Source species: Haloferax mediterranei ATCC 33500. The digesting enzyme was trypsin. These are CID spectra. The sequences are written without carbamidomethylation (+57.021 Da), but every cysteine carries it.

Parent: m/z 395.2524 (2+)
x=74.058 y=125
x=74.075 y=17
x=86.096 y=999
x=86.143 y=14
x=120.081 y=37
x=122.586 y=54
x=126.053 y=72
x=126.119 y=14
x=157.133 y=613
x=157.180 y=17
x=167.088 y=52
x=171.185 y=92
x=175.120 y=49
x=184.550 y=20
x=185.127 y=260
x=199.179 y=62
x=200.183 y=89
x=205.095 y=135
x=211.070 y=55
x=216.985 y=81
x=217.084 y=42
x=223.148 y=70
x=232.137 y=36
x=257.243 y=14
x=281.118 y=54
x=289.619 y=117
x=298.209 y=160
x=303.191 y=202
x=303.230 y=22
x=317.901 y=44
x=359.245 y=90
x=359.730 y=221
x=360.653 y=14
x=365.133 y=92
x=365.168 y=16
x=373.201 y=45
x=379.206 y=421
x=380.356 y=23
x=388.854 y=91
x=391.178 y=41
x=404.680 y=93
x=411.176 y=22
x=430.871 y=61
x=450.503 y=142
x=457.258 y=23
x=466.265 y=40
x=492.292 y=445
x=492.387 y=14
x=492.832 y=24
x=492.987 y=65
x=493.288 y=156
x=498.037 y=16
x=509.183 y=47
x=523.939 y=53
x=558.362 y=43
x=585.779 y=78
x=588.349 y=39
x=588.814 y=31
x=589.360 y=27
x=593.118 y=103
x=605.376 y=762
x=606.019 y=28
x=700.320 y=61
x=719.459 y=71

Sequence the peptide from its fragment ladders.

With a charge of 2+, the precursor at m/z 395.2524 amounts to 788.490 Da as a neutral molecule.

Series: y; read from: C-terminus; start: water plus a proton (19.018):
y1 175.120: +156.102 = R
y2 232.137: +57.017 = G
y3 379.206: +147.069 = F
y4 492.292: +113.086 = L/I
y5 605.376: +113.084 = L/I
The whole peptide (MH+) lies 184.12 above the last y ion, matching a gap consistent with A + L/I

b-ion ladder, read starting at the N-terminus, from a single proton (1.007):
b2 185.127: +184.120 = a gap consistent with A + L/I
b3 298.209: +113.082 = L/I
b5 558.362: +260.153 = a gap consistent with F + L/I
The gap from the last b ion to the whole peptide (MH+, less water) is 213.12, which corresponds to a gap consistent with G + R, or N + V

What the steps support is [184.120 Da]LLFGR; they leave the rest open. Each L may be isoleucine.

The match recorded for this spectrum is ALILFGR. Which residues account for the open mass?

- AL: calculated 184.121, observed 184.120
The peptide's calculated mass is 788.491 Da.

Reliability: very high
Assignments: 86.096 is imm L/I | 605.376 is y_5 | 157.133 is a_2 | 492.292 is y_4 | 379.206 is y_3 | 185.127 is b_2 | 359.730 is y_6^2 | 303.191 is y_5^2 | 298.209 is b_3 | 205.095 is FG internal | 175.120 is y_1 | 558.362 is b_5 | 588.349 is y_5-NH3 | 120.081 is imm F | 232.137 is y_2